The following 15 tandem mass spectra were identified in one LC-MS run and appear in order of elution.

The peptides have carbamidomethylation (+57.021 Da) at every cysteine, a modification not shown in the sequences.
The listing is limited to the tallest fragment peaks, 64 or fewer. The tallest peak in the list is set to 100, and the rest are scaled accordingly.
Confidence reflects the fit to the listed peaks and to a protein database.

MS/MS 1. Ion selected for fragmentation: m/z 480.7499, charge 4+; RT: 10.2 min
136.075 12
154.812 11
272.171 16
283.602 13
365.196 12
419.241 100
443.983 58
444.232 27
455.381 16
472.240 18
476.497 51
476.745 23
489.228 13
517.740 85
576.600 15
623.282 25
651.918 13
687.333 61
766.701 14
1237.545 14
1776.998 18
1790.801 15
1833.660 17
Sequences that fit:
1. GRGREEYEGPNKKPRF: very likely, 90%
Mods: none
Molecular formula: C83H130N28O25
Monoisotopic mass: 1918.9762 Da
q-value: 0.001
Peak identities: 419.241 is y3+; 517.740 is b9++; 687.333 is b12++; 476.497 is precursor-NH3++++; 623.282 is b11++; 476.745 is precursor-NH3++++ iso1; 489.228 is b8++; 136.075 is Imm-Y

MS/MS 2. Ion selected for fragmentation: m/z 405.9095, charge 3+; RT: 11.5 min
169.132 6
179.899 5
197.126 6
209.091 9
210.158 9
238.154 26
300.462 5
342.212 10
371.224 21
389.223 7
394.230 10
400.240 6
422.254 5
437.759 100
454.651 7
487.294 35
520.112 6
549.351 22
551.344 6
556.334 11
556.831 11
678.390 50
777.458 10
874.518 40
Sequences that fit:
1. NKVPVEKRVF: near certain, 99%
Mods: none
Molecular formula: C56H94N16O14
Monoisotopic mass: 1214.7135 Da
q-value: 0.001
Peak identities: 437.759 is y7++; 678.390 is y5+; 874.518 is y7+; 487.294 is y8++; 549.351 is y4+; 777.458 is y6+; 342.212 is b3+; 197.126 is internal-VP; 551.344 is y9++; 400.240 is precursor-NH3+++; 169.132 is internal-VP-CO

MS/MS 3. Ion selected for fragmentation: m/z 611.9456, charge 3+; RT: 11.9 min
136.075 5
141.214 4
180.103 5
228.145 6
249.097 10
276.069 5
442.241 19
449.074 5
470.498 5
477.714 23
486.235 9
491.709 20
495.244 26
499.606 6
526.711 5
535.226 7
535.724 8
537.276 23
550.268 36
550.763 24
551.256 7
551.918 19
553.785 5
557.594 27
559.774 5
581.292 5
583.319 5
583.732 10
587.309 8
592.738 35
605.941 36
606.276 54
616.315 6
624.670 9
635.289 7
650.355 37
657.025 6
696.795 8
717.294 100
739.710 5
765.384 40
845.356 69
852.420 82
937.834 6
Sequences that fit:
1. ARVDCDQHSDIAQRY: near certain, 99%
Mods: only the fixed ones
Molecular formula: C74H116N26O27S
Monoisotopic mass: 1832.8224 Da
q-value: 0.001
Peak identities: 717.294 is b6+; 852.420 is y7+; 845.356 is b7+; 606.276 is precursor-NH3+++; 765.384 is y6+; 650.355 is y5+; 550.268 is y9-H2O++; 605.941 is precursor-H2O+++; 592.738 is b10++; 495.244 is y8++; 550.763 is y9-NH3++; 537.276 is y4+; 491.709 is b8++; 442.241 is b4+; 583.732 is b10-H2O++; 486.235 is y8-H2O++; 535.724 is b9++ iso1; 696.795 is y11++; 535.226 is b9++; 228.145 is b2+; 526.711 is b9-NH3++; 136.075 is Imm-Y

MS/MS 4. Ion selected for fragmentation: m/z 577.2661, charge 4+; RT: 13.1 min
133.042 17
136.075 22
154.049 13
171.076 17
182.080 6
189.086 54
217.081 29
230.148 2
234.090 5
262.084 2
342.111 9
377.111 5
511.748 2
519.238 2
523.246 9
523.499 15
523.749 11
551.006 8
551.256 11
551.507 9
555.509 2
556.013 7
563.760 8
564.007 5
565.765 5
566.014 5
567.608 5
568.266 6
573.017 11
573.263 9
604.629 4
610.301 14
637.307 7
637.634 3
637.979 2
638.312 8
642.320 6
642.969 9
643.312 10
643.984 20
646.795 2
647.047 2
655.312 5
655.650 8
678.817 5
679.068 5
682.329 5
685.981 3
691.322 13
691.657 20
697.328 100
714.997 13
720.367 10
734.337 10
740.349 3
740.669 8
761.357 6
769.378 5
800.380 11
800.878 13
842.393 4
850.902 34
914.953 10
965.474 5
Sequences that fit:
1. SECTKTCGVGVRMRDVKCY: near certain, 99%
Mods: only the fixed ones
Molecular formula: C92H156N30O31S4
Monoisotopic mass: 2305.0436 Da
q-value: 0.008
Peak identities: 697.328 is y17+++; 189.086 is a2+; 850.902 is y14++; 217.081 is b2+; 136.075 is Imm-Y; 643.984 is y16+++; 133.042 is Imm-C(cam); 523.499 is y17++++ iso1; 610.301 is y15+++; 800.878 is y13++ iso1; 573.017 is precursor-NH3++++; 800.380 is y13++; 523.749 is y17++++ iso2; 914.953 is y15++; 720.367 is y12++; 573.263 is precursor-NH3++++ iso1; 523.246 is y17++++; 342.111 is y2+; 655.650 is b17+++; 642.320 is y10++; 182.080 is y1+; 965.474 is y16++; 234.090 is internal-CT-CO; 377.111 is b3+; 567.608 is y14+++; 842.393 is y14-NH3++; 740.349 is y18+++; 230.148 is internal-TK; 555.509 is y18++++; 262.084 is internal-CT

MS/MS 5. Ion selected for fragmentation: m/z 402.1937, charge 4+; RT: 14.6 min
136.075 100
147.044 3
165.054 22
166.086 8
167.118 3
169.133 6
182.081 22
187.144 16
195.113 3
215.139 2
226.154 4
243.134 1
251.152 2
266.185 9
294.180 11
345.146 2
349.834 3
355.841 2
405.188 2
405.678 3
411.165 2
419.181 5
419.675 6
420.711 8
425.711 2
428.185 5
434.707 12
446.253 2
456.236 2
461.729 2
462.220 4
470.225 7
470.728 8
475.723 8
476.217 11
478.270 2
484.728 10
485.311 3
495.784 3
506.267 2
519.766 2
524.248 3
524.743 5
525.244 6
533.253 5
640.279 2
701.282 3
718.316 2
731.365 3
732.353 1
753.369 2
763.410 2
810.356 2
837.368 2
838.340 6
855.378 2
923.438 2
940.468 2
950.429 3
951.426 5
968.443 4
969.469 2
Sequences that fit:
1. QSPHMHHLPPVYY: near certain, 98%
Mods: none
Molecular formula: C75H104N20O18S
Monoisotopic mass: 1604.7558 Da
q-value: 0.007
Peak identities: 136.075 is Imm-Y; 182.081 is y1+; 476.217 is b8-NH3++; 294.180 is internal-PPV; 484.728 is b8++; 475.723 is b8-H2O++; 525.244 is b9-NH3++ iso1; 419.675 is b7-NH3++; 838.340 is b7-NH3+; 533.253 is b9++; 951.426 is b8-NH3+; 428.185 is b7++; 524.743 is b9-NH3++; 419.181 is b7-H2O++; 968.443 is b8+; 701.282 is b6-NH3+; 524.248 is b9-H2O++; 195.113 is internal-PP; 950.429 is b8-H2O+; 167.118 is internal-PP-CO; 345.146 is y2+; 855.378 is b7+; 640.279 is internal-PHMHH; 837.368 is b7-H2O+; 355.841 is b9+++; 718.316 is b6+

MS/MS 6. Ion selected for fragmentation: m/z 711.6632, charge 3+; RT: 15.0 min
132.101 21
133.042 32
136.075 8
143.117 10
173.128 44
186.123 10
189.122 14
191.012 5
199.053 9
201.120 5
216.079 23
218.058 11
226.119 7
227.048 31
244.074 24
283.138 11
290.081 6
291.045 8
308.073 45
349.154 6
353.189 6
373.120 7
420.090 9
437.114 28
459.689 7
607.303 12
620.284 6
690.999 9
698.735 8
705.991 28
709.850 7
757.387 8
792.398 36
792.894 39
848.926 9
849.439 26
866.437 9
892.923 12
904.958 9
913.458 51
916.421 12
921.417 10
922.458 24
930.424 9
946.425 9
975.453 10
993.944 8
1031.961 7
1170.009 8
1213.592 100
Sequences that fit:
1. CM[Oxidation]ELANGKPQIRSGPECGL: very likely, 90%
Mods: oxidation on M2
Molecular formula: C86H145N27O30S3
Monoisotopic mass: 2131.9813 Da
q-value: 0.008
Peak identities: 1213.592 is y11+; 913.458 is y17++; 308.073 is b2+; 792.894 is y15++ iso1; 792.398 is y15++; 133.042 is a1+; 437.114 is b3+; 705.991 is precursor-NH3+++; 244.074 is b2-CH4SO+; 132.101 is y1+; 189.122 is y2+; 607.303 is y11++; 892.923 is b16++; 218.058 is internal-CG; 186.123 is internal-GK; 904.958 is y17-NH3++; 848.926 is y16++; 226.119 is internal-PQ; 349.154 is y3+; 290.081 is internal-EC

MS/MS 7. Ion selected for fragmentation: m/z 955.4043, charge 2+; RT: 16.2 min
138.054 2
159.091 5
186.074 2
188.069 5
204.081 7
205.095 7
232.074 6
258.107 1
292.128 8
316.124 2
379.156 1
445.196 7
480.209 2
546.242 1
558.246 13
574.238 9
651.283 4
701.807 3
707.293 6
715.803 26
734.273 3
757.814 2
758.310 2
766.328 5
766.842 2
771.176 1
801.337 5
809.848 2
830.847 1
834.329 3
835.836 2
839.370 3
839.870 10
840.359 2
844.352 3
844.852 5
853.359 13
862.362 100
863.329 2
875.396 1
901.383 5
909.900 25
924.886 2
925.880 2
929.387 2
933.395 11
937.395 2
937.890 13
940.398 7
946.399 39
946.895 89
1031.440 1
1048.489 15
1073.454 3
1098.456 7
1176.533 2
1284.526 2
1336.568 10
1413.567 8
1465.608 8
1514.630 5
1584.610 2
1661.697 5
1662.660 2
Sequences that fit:
1. CAGRECQPRWETSSW: near certain, 99%
Mods: only the fixed ones
Molecular formula: C79H116N26O26S2
Monoisotopic mass: 1908.7996 Da
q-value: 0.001
Peak identities: 946.895 is precursor-NH3++; 946.399 is precursor-H2O++; 715.803 is b11++; 1048.489 is y8+; 558.246 is b9++; 853.359 is b14++; 1336.568 is y10+; 839.870 is y13++; 574.238 is b5+; 292.128 is y2+; 1413.567 is b11-NH3+; 1465.608 is y11+; 445.196 is b4+; 204.081 is a2+; 205.095 is y1+; 1098.456 is b9-NH3+; 232.074 is b2+; 707.293 is b11-NH3++; 801.337 is b13-NH3++; 844.852 is b14-NH3++; 1661.697 is y13-NH3+; 159.091 is Imm-W; 766.328 is b12++; 1514.630 is b12-NH3+; 651.283 is b10++; 844.352 is b14-H2O++; 734.273 is b6+; 758.310 is b12-NH3++ iso1; 1284.526 is b10-NH3+; 757.814 is b12-NH3++; 1176.533 is y9+; 809.848 is b13++; 480.209 is y4+; 379.156 is y3+; 1031.440 is y8-NH3+; 875.396 is y14++; 546.242 is a5+

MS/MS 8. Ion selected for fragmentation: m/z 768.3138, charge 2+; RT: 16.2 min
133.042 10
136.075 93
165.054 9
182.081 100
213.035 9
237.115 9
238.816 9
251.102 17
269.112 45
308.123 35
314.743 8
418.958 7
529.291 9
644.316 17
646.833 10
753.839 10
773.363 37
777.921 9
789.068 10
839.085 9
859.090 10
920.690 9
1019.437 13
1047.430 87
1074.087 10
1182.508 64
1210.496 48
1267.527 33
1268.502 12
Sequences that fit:
1. VRICDECNYGSY: near certain, 99%
Mods: only the fixed ones
Molecular formula: C63H94N18O23S2
Monoisotopic mass: 1534.6181 Da
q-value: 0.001
Peak identities: 182.081 is y1+; 136.075 is Imm-Y; 1047.430 is b8+; 1182.508 is a9+; 1210.496 is b9+; 269.112 is y2+; 773.363 is b6+; 308.123 is y3-H2O+; 1267.527 is b10+; 644.316 is b5+; 251.102 is y2-H2O+; 1019.437 is a8+; 133.042 is Imm-C(cam); 529.291 is b4+

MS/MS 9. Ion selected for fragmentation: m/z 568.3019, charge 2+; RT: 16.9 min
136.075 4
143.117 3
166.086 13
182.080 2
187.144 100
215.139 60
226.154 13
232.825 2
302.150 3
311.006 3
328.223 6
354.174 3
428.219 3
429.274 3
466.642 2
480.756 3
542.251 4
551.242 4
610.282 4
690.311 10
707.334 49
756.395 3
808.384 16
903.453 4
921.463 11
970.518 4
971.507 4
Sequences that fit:
1. TLLTPKDSNF: near certain, 99%
Mods: none
Molecular formula: C51H82N12O17
Monoisotopic mass: 1134.5921 Da
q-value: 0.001
Peak identities: 187.144 is a2+; 215.139 is b2+; 707.334 is y6+; 808.384 is y7+; 166.086 is y1+; 226.154 is internal-PK; 921.463 is y8+; 690.311 is y6-NH3+; 328.223 is b3+; 610.282 is y5+; 970.518 is b9+; 903.453 is y8-H2O+; 429.274 is b4+; 354.174 is y6++

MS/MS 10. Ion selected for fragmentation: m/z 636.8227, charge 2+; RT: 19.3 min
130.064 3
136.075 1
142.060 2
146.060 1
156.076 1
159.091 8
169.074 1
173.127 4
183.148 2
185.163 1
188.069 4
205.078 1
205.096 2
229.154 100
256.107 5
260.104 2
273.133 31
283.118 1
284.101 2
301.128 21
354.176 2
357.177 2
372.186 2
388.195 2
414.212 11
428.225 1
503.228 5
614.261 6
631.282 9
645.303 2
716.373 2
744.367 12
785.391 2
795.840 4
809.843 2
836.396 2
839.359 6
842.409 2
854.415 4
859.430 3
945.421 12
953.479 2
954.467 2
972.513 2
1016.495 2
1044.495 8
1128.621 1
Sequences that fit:
1. NWIQDKCVPL: near certain, 99%
Mods: only the fixed ones
Molecular formula: C57H89N15O16S
Monoisotopic mass: 1271.6332 Da
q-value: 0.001
Peak identities: 229.154 is y2+; 273.133 is a2+; 301.128 is b2+; 945.421 is b7+; 414.212 is b3+; 1044.495 is b8+; 159.091 is Imm-W; 503.228 is internal-DKCV; 859.430 is y7+; 785.391 is b6+; 260.104 is internal-CV; 372.186 is internal-QDK; 972.513 is y8+; 284.101 is b2-NH3+; 1016.495 is a8+; 357.177 is internal-IQD; 842.409 is y7-NH3+; 428.225 is internal-WIQ; 283.118 is b2-H2O+

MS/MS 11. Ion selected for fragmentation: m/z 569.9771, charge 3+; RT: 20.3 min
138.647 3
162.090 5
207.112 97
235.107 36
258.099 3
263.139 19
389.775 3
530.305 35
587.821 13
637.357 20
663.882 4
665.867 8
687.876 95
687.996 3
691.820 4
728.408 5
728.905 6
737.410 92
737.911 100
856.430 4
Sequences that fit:
1. SFVTVDSNLRRGIPF: very likely, 90%
Mods: none
Molecular formula: C77H122N22O22
Monoisotopic mass: 1706.9104 Da
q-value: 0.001
Peak identities: 737.911 is y13++ iso1; 207.112 is a2+; 687.876 is y12++; 737.410 is y13++; 235.107 is b2+; 530.305 is y9++; 637.357 is y11++; 263.139 is y2+; 587.821 is y10++

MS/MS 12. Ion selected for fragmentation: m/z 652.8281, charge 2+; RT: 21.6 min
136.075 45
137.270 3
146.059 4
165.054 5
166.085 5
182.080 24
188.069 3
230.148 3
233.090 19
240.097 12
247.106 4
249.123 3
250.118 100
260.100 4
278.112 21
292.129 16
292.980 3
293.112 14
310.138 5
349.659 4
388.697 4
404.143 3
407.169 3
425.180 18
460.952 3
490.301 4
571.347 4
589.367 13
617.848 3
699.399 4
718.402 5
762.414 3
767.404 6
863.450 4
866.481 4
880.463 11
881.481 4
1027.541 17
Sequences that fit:
1. NYFTKLVEQY: near certain, 99%
Mods: none
Molecular formula: C62H89N13O18
Monoisotopic mass: 1303.6449 Da
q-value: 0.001
Peak identities: 250.118 is a2+; 136.075 is Imm-Y; 182.080 is y1+; 278.112 is b2+; 425.180 is b3+; 1027.541 is y8+; 292.129 is y2-H2O+; 293.112 is y2-NH3+; 767.404 is b6+; 310.138 is y2+; 490.301 is internal-FTKL; 866.481 is b7+; 863.450 is y7-NH3+; 260.100 is b2-H2O+; 407.169 is b3-H2O+; 230.148 is internal-TK; 249.123 is internal-FT

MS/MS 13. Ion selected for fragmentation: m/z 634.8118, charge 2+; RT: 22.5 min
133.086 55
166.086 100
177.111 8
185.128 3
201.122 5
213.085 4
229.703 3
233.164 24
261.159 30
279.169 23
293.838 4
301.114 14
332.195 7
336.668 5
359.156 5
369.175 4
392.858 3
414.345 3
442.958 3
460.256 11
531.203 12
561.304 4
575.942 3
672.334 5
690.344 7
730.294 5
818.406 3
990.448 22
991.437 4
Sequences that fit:
1. FLAQTEQGDIF: near certain, 99%
Mods: none
Molecular formula: C58H85N13O19
Monoisotopic mass: 1267.6085 Da
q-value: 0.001
Peak identities: 166.086 is y1+; 261.159 is b2+; 233.164 is a2+; 279.169 is y2+; 990.448 is b9+; 301.114 is internal-QGD; 460.256 is b4+; 332.195 is b3+; 690.344 is b6+; 359.156 is internal-QTE; 672.334 is b6-H2O+; 561.304 is b5+; 991.437 is y9-NH3+; 818.406 is b7+; 185.128 is internal-LA

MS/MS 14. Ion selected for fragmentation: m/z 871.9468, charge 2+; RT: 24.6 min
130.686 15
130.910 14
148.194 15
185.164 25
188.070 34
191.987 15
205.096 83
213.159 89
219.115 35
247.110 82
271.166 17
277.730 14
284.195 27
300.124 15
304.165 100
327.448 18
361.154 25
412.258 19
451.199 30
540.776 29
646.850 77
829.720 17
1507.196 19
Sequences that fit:
1. IVAQGPTNQGLNVM[Oxidation]VW: very likely, 90%
Mods: oxidation on M14
Molecular formula: C77H123N21O23S
Monoisotopic mass: 1741.8821 Da
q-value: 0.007
Peak identities: 304.165 is y2+; 213.159 is b2+; 205.096 is y1+; 247.110 is internal-VM[Oxidation]; 219.115 is internal-VM[Oxidation]-CO; 451.199 is y3+; 284.195 is b3+; 185.164 is a2+; 361.154 is internal-NVM[Oxidation]; 412.258 is b4+

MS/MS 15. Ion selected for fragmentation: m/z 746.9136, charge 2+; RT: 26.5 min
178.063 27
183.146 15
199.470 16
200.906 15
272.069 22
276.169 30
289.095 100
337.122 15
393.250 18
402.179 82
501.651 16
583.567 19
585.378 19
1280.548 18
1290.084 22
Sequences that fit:
1. CQLILDPIFKVF: very likely, 90%
Mods: only the fixed ones
Molecular formula: C72H113N15O17S
Monoisotopic mass: 1491.8160 Da
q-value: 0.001
Peak identities: 289.095 is b2+; 402.179 is b3+; 276.169 is internal-FK; 272.069 is b2-NH3+; 585.378 is internal-PIFKV; 393.250 is y3+

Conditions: Organism: Mus musculus. Experimental condition: strain: HEK293T (expression host); material: purified recombinant ADAMTSL2-Myc-6xHis protein. Peptides were generated by digestion with chymotrypsin. MS/MS on Q Exactive, fragmentation by HCD.